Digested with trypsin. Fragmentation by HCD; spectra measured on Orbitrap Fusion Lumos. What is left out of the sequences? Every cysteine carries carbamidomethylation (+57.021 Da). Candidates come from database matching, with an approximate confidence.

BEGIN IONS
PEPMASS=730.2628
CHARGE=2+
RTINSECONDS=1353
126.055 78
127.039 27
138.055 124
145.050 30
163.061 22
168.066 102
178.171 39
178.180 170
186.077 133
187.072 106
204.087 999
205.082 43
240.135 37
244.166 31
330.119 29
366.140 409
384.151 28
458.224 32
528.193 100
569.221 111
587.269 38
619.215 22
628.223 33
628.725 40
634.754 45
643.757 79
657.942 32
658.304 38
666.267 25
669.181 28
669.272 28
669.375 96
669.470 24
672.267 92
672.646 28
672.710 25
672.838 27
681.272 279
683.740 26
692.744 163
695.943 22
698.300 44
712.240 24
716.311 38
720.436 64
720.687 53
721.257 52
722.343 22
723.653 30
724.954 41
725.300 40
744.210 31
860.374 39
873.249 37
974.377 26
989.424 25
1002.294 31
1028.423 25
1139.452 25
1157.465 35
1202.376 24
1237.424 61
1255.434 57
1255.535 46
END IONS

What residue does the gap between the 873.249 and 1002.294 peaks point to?
The residue matching the gap of 129.045 is glutamate (E), residue mass 129.043.

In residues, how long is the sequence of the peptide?
Residues: 13.

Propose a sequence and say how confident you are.
1. EKAEEEGGS(+79.97)EEEG, probability 99%

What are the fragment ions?
187.072 y2-H2O; 205.082 y2; 240.135 b2-H2O; 458.224 b4; 587.269 b5; 619.215 b11-H2O++; 628.223 b11++; 628.725 b11++ isotope; 643.757 b12-H3PO4++; 669.181 y6-H2O; 681.272 p-H3PO4++; 683.740 b12-H2O++; 692.744 b12++; 698.300 b6-H2O; 716.311 b6; 721.257 p-H2O++; 744.210 y7; 873.249 y8; 1002.294 y9; 1028.423 b10-H3PO4; 1157.465 b11-H3PO4; 1202.376 y11; 1237.424 b11-H2O; 1255.434 b11

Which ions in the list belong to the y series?
y2, y7, y8, y9 and y11.

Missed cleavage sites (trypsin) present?
Missed after K2; count 1.

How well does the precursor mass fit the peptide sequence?
The deviation from the calculated m/z of 730.2590 is +5.1 ppm.